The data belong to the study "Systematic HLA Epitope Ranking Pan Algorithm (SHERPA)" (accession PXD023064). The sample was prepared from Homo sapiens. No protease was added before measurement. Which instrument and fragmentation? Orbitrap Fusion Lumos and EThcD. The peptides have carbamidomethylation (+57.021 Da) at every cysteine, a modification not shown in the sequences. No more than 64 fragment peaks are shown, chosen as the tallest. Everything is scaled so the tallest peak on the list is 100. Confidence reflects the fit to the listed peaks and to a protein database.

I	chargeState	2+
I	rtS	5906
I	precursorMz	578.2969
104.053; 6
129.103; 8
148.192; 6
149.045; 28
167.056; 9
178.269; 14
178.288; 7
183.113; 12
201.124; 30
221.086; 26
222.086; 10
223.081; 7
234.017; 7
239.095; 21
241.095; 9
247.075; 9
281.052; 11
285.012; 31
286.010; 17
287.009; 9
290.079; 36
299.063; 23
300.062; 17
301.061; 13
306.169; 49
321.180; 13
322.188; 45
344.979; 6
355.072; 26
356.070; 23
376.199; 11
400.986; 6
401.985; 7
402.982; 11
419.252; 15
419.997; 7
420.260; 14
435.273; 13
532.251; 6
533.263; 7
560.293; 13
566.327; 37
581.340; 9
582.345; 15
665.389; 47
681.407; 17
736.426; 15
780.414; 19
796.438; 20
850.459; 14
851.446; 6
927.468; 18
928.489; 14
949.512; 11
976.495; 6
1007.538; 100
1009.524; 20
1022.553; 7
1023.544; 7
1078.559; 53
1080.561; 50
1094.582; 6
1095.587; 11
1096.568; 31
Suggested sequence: EVMDVFLRF, confident
Modified residues: none
Error: -0.1 ppm
Explained intensity: 40%
Cleavages seen: 7 of 8
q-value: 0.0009
Protein's organism: Homo sapiens
Order not shown by the fragments: E1-V2
Matched peaks:
ion	m/z
imm M	104.053
a2	201.124
z2	306.169
y2	322.188
z3	419.252
z3+1	420.260
y3	435.273
z4	566.327
y4	582.345
z5	665.389
y5	681.407
z6	780.414
y6	796.438
c7	851.446
y7	927.468
c8	1007.538
y8-17	1009.524